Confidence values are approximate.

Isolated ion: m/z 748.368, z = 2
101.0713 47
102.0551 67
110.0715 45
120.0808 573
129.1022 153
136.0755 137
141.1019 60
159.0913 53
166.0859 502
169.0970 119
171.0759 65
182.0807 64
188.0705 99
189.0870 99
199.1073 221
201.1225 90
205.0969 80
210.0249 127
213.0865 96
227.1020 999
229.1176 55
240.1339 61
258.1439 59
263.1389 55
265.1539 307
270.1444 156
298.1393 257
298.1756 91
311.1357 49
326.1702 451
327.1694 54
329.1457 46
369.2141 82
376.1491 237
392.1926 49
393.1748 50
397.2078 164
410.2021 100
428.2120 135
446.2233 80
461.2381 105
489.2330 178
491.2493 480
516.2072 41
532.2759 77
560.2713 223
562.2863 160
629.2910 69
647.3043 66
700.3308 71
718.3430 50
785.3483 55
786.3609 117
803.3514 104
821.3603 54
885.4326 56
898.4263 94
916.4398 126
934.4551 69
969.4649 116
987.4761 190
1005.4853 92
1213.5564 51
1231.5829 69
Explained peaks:
- imm E, 102.0551
- imm F, 120.0808
- imm Y, 136.0755
- y1, 166.0859
- b2-H2O, 171.0759
- b2, 189.0870
- internal TVG-H2O, 240.1339
- internal TVG, 258.1439
- y2, 265.1539
- b3-H2O, 270.1444
- internal APE, 298.1393
- internal PEV, 326.1702
- b4-H2O, 327.1694
- internal PDY, 376.1491
- internal APEV, 397.2078
- b5-H2O, 428.2120
- b5, 446.2233
- internal PDYI, 489.2330
- y4, 491.2493
- internal PDYIA, 560.2713
- y5, 562.2863
- b8-H2O, 803.3514
- b8, 821.3603
- b9-H2O, 916.4398
- b9, 934.4551
- b10-H2O, 987.4761
- b10, 1005.4853
- b12, 1231.5829
Assignment: STVGTPDYIAPEVF
Estimated confidence: 0.99
Lower-ranked matches: -
Modified residues: none
Elemental formula: C69H102N14O23
Calculated mass: 1494.7242 Da

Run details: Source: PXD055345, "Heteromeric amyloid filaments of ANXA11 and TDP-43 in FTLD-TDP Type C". The sample was sourced from Homo sapiens. Experimental condition: material: prefrontal cortex, sarkosyl-insoluble filament extract; clinical group: FTLD-TDP type C; extract: sarkosyl-insoluble, chymotrypsin digest; fraction: 2. Proteins were subjected to digestion with chymotrypsin. Acquisition details: instrument Q Exactive Plus, fragmentation HCD.